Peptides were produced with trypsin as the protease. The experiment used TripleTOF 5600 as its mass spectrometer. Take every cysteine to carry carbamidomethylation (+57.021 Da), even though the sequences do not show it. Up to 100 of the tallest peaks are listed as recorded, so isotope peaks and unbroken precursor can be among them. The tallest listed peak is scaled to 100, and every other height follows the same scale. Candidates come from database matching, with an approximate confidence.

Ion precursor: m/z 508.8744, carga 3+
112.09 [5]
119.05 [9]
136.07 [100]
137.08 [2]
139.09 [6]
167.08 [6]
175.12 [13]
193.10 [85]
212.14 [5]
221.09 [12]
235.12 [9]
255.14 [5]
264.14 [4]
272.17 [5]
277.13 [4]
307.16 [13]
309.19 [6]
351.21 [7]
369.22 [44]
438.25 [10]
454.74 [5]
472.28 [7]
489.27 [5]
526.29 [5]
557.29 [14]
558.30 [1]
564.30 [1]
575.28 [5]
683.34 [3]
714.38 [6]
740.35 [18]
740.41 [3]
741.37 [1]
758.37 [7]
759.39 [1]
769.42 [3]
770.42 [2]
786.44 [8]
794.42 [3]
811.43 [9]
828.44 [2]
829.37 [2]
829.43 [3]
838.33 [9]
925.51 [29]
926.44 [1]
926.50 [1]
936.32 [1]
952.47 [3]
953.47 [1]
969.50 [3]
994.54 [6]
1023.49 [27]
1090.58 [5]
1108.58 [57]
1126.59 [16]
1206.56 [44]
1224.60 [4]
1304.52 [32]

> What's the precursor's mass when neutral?
Result 1523.601 Da; calc: (m/z − 1.00728) × 3.

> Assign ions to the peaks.
136.07 = Y immonium | 193.10 = a2 | 1206.56 = y11-H3PO4 | 369.22 = y3 | 1304.52 = y11 | 925.51 = y8-H3PO4 | 1023.49 = y8 | 175.12 = y1 | 221.09 = b2 | 438.25 = y4-H3PO4 | 351.21 = y3-H2O | 272.17 = y2 | 575.28 = y10-H3PO4 2+ | 255.14 = y2-NH3 | 829.37 = y6 | 926.44 = y7

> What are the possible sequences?
GYGGS[Phospho]PPHRS[Phospho]PPR
Chance of being right: 0.98

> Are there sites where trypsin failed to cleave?
Cleavage did not occur after R9; the total is 1.